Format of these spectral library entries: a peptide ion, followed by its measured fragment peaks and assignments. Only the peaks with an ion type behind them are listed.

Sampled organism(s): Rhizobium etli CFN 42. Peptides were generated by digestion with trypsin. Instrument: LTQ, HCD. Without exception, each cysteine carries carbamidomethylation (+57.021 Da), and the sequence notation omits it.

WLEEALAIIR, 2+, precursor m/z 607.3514
```text
157.13,4 int AL-CO
159.09,22 imm(W)
175.12,12 y1
185.13,3 int AL
272.18,48 a2
288.20,7 y2
300.17,13 b2
401.29,5 y3
429.21,4 b3
472.33,13 y4
585.41,15 y5
656.45,20 y6
785.49,31 y7
896.52,7 y8-H2O
914.53,100 y8
1027.62,29 y9
```
Confidence in the match: 0.99